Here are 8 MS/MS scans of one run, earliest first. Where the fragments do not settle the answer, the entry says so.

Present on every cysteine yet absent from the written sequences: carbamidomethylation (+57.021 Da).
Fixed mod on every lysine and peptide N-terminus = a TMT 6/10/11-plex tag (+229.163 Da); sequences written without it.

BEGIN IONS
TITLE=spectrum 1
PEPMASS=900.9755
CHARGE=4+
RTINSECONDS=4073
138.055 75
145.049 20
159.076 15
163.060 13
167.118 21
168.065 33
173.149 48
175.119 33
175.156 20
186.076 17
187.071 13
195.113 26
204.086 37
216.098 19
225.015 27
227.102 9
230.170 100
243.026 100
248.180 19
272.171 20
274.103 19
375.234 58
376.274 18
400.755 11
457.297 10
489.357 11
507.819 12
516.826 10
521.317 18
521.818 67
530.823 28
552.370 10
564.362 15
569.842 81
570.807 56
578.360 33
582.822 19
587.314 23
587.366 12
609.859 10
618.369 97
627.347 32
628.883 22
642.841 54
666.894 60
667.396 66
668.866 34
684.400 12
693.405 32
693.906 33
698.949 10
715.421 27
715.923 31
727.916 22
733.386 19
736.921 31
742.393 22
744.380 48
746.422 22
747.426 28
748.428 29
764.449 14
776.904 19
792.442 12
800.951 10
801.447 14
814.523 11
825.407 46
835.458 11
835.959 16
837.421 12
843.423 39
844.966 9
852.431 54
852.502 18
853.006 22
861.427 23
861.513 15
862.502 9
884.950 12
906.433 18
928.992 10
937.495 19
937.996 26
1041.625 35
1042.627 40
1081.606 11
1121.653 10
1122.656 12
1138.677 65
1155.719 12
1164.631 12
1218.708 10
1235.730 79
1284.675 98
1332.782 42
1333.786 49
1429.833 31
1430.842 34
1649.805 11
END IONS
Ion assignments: y1 = 175.119, y3 = 375.234, y5 = 587.314, y7 = 1041.625, y7++ = 521.317, y8 = 1138.677, y8++ = 569.842, y9 = 1235.730, y9++ = 618.369, y10 = 1332.782, y10++ = 666.894, y11 = 1429.833, y11++ = 715.421, b6++ = 570.807, b7++ = 627.347, b9++ = 742.393, y8-NH3 = 1121.653, y9-NH3 = 1218.708, y9-NH3++ = 609.859, b4-H3PO4++ = 400.755, b5-H3PO4++ = 457.297, b6-H3PO4 = 1042.627, b6-H3PO4++ = 521.818, b7-H3PO4 = 1155.719, b7-H3PO4++ = 578.360, b8-H3PO4++ = 628.883, b8-H2O++ = 668.866, b9-H3PO4++ = 693.405, b9-H2O++ = 733.386, b10-H3PO4++ = 736.921, b10-H2O++ = 776.904, b11-H3PO4++ = 800.951, b14-H3PO4++ = 937.495, internal SA = 159.076, internal PP-CO = 167.118, internal AD = 187.071, internal PP = 195.113, internal SQ = 216.098, internal EP = 227.102, internal SAD = 274.103, internal PPK = 552.370, internal PKPD = 667.396, internal PPKPD = 764.449, whole tag = 230.170, b9-H3PO4++ 13C = 693.906, y11++ 13C = 715.923, b11-H3PO4++ 13C = 801.447, b14-H3PO4++ 13C = 937.996, y8-NH3 13C = 1122.656, y10 13C = 1333.786, y11 13C = 1430.842
Likeliest peptide: S(ph)KGSLEITESQSADAEPPPPPKPDLSR, probability 80%; alternatively SKGS(ph)LEITESQSADAEPPPPPKPDLSR, probability 20%
Neutral mass: 3599.873 Da

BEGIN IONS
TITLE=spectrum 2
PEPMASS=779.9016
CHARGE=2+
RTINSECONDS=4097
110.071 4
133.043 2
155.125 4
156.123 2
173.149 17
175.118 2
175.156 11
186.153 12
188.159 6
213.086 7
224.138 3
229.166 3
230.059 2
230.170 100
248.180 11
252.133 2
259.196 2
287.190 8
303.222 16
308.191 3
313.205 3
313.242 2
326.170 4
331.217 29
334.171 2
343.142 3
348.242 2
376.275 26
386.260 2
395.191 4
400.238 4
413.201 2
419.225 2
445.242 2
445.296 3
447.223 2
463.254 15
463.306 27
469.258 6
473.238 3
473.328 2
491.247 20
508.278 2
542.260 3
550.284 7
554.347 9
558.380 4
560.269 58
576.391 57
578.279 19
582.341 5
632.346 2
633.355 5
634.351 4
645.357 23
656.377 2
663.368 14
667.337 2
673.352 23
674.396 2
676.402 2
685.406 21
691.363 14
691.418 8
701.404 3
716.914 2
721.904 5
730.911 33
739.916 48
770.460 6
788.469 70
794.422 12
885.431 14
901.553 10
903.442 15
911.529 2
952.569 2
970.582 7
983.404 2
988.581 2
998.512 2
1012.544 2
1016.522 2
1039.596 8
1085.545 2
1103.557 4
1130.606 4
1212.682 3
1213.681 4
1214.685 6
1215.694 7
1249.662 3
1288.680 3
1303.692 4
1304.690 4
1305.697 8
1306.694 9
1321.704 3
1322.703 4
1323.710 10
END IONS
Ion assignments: y1 = 376.275, y2 = 463.306, y3 = 576.391, y4 = 691.418, y5 = 788.469, y6 = 901.553, b1 = 331.217, b2 = 491.247, b6 = 983.404, y2-H2O = 445.296, y3-H2O = 558.380, y4-NH3 = 674.396, y5-H2O = 770.460, y7-H3PO4 = 970.582, y8-H3PO4 = 1130.606, b2-H2O = 473.238, b3-H3PO4 = 560.269, b4-H3PO4 = 673.352, b6-H3PO4 = 885.431, b7-H3PO4 = 998.512, b8-H3PO4 = 1085.545, a1 = 303.222, a2 = 463.254, parent-H3PO4++ = 730.911, internal PD = 213.086, internal LPD = 326.170, internal PDLS = 413.201, C(cam) immonium = 133.043, whole tag = 230.170
Likeliest peptide: TCS(ph)LPDLSK, probability 99%
Theoretical neutral mass: 1557.7879 Da | Neutral mass: 1557.789 Da | Residues whose order the peaks leave open: none

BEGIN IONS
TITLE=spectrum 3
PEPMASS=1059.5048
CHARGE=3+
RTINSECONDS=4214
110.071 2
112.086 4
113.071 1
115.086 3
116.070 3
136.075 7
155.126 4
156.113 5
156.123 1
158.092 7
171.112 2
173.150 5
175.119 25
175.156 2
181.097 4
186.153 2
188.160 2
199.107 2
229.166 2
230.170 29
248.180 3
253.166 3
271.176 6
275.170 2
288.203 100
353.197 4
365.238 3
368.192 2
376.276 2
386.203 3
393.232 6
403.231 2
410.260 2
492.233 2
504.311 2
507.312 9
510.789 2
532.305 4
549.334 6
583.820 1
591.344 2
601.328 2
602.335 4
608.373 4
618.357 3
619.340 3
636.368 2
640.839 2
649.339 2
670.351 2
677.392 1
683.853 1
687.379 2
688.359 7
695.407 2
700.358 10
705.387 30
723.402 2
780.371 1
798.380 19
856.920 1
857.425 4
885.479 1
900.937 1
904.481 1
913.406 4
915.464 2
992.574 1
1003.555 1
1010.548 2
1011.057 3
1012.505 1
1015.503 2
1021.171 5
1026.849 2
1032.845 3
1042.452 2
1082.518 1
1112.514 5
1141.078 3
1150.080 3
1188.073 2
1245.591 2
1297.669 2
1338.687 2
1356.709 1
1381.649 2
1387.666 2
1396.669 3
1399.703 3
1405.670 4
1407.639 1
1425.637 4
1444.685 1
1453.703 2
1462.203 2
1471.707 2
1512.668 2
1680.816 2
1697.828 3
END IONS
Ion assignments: y1 = 175.119, y2 = 288.203, y3 = 403.231, y6 = 798.380, y7 = 913.406, y8 = 1042.452, y9 = 1399.703, y9++ = 700.358, y12++ = 856.920, b1 = 393.232, b2 = 549.334, b2++ = 275.170, b3 = 636.368, b4 = 723.402, b7++ = 510.789, b9 = 1297.669, b9++ = 649.339, y1-NH3 = 158.092, y2-NH3 = 271.176, y3-NH3 = 386.203, y6-H2O = 780.371, b2-NH3 = 532.305, b3-H2O = 618.357, b3-NH3 = 619.340, b4-H2O = 705.387, b4-H2O++ = 353.197, b6-NH3 = 904.481, b10-H3PO4++ = 683.853, b16-H3PO4++ = 1141.078, a1 = 365.238, a3 = 608.373, a4 = 695.407, parent-H3PO4+++ = 1026.849, internal PT-CO = 171.112, internal PT-H2O = 181.097, internal PT = 199.107, internal DKE = 602.335, internal PTDKED = 915.464, R-NH3 immonium = 112.086, Y immonium = 136.075, whole tag = 230.170
Likeliest peptide: YRSSPTVYNS(ph)PTDKEDYMTDLR, probability 98%
Theoretical neutral mass: 3175.4939 Da | Neutral mass: 3175.493 Da | Residues whose order the peaks leave open: P5-V7, Y8-N9, P11-D13, Y17-T19

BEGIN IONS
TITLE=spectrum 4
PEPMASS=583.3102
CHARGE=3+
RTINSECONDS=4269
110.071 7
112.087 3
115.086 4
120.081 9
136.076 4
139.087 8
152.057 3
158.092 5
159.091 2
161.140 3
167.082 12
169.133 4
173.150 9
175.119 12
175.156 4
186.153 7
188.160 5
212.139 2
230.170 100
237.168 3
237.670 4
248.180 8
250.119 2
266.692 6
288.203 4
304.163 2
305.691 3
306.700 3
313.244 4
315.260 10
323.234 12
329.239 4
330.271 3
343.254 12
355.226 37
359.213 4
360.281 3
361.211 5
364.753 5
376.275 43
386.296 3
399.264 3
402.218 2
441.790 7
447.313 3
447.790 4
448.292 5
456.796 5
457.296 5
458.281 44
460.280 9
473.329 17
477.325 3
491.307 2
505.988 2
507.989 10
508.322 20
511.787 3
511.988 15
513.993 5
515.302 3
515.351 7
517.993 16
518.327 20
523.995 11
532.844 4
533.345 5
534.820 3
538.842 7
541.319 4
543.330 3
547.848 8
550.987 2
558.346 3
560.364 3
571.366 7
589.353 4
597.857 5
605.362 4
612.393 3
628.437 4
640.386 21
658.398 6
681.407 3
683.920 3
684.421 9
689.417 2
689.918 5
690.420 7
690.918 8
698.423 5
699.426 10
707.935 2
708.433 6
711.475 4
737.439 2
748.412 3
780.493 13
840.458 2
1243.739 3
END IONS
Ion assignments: y1 = 376.275, y2++ = 266.692, y3++ = 323.234, b1 = 343.254, b2 = 458.281, b3 = 571.366, y2-NH3 = 515.351, y3-NH3 = 628.437, y4-H3PO4++ = 364.753, y6-H3PO4++ = 456.796, b4-H3PO4 = 640.386, b5-H3PO4 = 737.439, a1 = 315.260, R-NH3 immonium = 112.087, whole tag = 230.170, y6-H3PO4++ 13C = 457.296
Likeliest peptide: IDIS(ph)PST(ph)LRK, probability 80%; alternatively IDIS(ph)PS(ph)TLRK, probability 10%; alternatively IDISPS(ph)T(ph)LRK, probability 10%
Neutral mass: 1746.909 Da

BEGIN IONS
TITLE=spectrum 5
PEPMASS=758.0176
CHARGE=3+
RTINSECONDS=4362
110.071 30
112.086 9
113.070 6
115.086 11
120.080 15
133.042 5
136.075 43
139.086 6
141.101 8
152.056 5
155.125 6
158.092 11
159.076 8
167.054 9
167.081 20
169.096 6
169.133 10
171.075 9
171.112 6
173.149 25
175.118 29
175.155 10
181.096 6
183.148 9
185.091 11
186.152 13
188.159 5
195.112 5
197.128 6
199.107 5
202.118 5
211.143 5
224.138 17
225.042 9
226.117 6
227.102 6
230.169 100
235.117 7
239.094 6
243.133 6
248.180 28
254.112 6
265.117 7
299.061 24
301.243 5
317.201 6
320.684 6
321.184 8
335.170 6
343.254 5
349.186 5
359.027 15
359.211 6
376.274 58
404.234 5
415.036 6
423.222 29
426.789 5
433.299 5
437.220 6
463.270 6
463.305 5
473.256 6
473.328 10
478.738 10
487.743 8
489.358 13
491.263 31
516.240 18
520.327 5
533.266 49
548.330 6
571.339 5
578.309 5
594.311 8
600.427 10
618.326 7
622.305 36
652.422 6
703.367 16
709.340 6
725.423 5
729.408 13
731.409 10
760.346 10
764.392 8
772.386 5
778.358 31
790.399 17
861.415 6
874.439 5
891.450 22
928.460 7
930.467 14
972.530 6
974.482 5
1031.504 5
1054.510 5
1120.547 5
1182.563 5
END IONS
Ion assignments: y1 = 175.118, y3 = 349.186, y5 = 533.266, y7 = 703.367, y8 = 790.399, y9 = 891.450, y10 = 1054.510, y12 = 1182.563, b1 = 317.201, b2 = 404.234, b3 = 491.263, b4 = 622.305, b5 = 709.340, y1-NH3 = 158.092, y5-NH3 = 516.240, y8-H2O = 772.386, y9-H2O++ = 437.220, b3-H2O = 473.256, b6-H3PO4 = 778.358, b10-H3PO4 = 1120.547, a3 = 463.270, a4 = 594.311, R-NH3 immonium = 112.086, Y immonium = 136.075, whole tag = 230.169
Likeliest peptide: SSSMSS(ph)LTGAYTSGIPSSSR, probability 70%; alternatively SSSMSSLT(ph)GAYTSGIPSSSR, probability 25%; alternatively SSSMS(ph)SLTGAYTSGIPSSSR, probability 5%
Neutral mass: 2271.031 Da

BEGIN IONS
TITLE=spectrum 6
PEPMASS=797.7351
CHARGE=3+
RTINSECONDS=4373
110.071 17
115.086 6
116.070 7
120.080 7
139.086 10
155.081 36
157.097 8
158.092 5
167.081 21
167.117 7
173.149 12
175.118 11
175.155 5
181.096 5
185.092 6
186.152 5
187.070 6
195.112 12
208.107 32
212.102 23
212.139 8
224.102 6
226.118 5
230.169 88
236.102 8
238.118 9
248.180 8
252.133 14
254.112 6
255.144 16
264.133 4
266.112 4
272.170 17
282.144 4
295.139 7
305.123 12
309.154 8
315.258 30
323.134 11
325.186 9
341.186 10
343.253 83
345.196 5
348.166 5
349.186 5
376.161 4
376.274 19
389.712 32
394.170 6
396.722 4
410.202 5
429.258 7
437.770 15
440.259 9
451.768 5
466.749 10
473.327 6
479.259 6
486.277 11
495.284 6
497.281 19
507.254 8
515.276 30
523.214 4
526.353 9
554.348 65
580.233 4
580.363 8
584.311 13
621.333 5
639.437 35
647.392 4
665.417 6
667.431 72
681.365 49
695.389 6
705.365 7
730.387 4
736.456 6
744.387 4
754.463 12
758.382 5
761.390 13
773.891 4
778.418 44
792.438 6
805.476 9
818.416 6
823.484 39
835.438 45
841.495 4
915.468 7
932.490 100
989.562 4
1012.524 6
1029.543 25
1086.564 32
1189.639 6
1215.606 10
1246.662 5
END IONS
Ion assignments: y1 = 175.118, y2 = 272.170, y4 = 440.259, y5 = 497.281, y6 = 584.311, y7 = 681.365, y7++ = 341.186, y8 = 778.418, y8++ = 389.712, y9 = 835.438, y10 = 932.490, y10++ = 466.749, y11 = 1029.543, y11++ = 515.276, y12 = 1086.564, y13 = 1215.606, b1 = 343.253, b3 = 554.348, b4 = 667.431, b5 = 754.463, b6 = 841.495, y1-NH3 = 158.092, y2-NH3 = 255.144, y8-NH3 = 761.390, y9-NH3 = 818.416, y10-NH3 = 915.468, y11-NH3 = 1012.524, b5-H2O = 736.456, b6-H2O = 823.484, a1 = 315.258, a3 = 526.353, a4 = 639.437, internal GP = 155.081, internal SP-CO = 157.097, internal SP-H2O = 167.081, internal PP-CO = 167.117, internal SP = 185.092, internal EG = 187.070, internal PP = 195.112, internal PN = 212.102, internal GPA = 226.118, internal GPP = 252.133, internal PPS-H2O = 264.133, internal PPS = 282.144, internal GPPG = 309.154, internal PNL = 325.186, internal PPGP = 349.186, internal PSGPA = 410.202, internal PPSGPA = 507.254, whole tag = 230.169
Likeliest peptide: LPNLSSPS(ph)AEGPPGPPSGPAPR, probability 50%; alternatively LPNLSS(ph)PSAEGPPGPPSGPAPR, probability 45%
Neutral mass: 2390.183 Da

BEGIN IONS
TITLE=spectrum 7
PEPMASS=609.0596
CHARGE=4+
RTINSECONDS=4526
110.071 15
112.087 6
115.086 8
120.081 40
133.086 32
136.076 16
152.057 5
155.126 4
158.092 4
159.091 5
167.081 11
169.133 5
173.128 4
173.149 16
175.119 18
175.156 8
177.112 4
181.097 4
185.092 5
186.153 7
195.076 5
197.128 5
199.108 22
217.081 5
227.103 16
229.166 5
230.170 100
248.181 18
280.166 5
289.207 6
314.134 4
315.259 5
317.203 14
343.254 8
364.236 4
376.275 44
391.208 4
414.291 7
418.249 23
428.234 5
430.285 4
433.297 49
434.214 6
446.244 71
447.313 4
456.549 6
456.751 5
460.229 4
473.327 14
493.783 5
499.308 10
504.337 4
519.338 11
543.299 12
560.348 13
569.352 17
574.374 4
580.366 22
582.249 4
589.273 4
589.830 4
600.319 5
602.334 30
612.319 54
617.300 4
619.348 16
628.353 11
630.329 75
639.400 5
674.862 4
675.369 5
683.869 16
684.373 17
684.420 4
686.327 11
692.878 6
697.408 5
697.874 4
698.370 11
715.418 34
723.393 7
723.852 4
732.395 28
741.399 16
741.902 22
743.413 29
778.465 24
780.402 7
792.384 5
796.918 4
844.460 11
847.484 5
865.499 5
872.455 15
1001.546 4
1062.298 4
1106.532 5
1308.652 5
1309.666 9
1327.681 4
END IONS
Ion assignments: y1 = 376.275, y2 = 433.297, y3 = 580.366, y5 = 778.465, b1 = 317.203, b2 = 446.244, b3 = 543.299, b4 = 630.329, b5 = 743.413, b6 = 872.455, y6-H3PO4 = 847.484, y9-H3PO4++ = 619.348, y10-H3PO4++ = 683.869, y10-H2O++ = 723.852, y11-H3PO4++ = 732.395, y12-H3PO4++ = 796.918, b2-H2O = 428.234, b4-H2O = 612.319, a1 = 289.207, a2 = 418.249, a4 = 602.334, a5 = 715.418, a6 = 844.460, internal PS-H2O = 167.081, internal PT-H2O = 181.097, internal PS = 185.092, internal PT = 199.108, internal ES = 217.081, internal EP = 227.103, internal EPS = 314.134, internal SFR = 391.208, internal PESFR = 617.300, R-NH3 immonium = 112.087, F immonium = 120.081, whole tag = 230.170, y10-H3PO4++ 13C = 684.373
Likeliest peptide: SEPSLEPESFRS(ph)PTFGK, probability 50%; alternatively SEPSLEPES(ph)FRSPTFGK, probability 50%
Neutral mass: 2432.209 Da

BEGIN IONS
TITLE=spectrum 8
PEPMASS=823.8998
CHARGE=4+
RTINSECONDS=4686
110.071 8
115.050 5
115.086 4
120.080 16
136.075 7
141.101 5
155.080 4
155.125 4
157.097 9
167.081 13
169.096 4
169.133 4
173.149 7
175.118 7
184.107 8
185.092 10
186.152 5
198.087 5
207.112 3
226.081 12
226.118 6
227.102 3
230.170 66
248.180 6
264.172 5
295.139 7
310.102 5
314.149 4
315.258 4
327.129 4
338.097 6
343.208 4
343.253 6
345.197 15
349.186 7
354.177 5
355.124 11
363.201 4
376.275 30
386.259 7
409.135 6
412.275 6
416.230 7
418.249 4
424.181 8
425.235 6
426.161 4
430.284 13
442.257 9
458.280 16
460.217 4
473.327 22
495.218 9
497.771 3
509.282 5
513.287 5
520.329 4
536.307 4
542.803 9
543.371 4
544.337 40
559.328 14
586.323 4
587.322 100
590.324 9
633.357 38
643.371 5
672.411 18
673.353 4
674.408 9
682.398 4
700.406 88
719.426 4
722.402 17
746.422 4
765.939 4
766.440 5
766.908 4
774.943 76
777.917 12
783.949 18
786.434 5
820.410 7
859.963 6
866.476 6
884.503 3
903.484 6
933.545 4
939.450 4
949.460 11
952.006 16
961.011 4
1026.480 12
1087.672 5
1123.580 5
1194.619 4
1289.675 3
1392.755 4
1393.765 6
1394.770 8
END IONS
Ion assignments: y1 = 376.275, y2 = 536.307, y3 = 633.357, y5 = 1087.672, y5++ = 544.337, b1 = 345.197, b2 = 458.280, b3 = 587.322, b4 = 700.406, y7-H3PO4++ = 643.371, y9-H3PO4++ = 722.402, y10-H3PO4++ = 786.434, y11-H3PO4++ = 859.963, y12-H3PO4++ = 903.484, y13-H3PO4++ = 952.006, b4-H2O = 682.398, b6-H3PO4 = 866.476, b8-H3PO4 = 1123.580, b9-H3PO4 = 1194.619, a2 = 430.284, a3 = 559.328, a4 = 672.411, internal AP-CO = 141.101, internal PS-CO = 157.097, internal PS-H2O = 167.081, internal AP = 169.096, internal PS = 185.092, internal PSFQ = 460.217, F immonium = 120.080, whole tag = 230.170
Likeliest peptide: DLELPS(ph)QEAPSFQGTES(ph)PKPCK, probability 90%; alternatively DLELPS(ph)QEAPSFQGT(ph)ESPKPCK, probability 5%
Theoretical neutral mass: 3291.5744 Da | Neutral mass: 3291.570 Da | Residues whose order the peaks leave open: P5-S17, P18-K19

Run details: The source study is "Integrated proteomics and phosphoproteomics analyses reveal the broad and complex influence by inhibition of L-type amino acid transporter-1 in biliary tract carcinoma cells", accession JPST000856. Derived from Homo sapiens. Experimental condition: strain: HuCCT1; material: biliary tract cancer cells; extract: IMAC phosphopeptide enrichment. The digesting enzyme was trypsin. Which instrument? Q Exactive.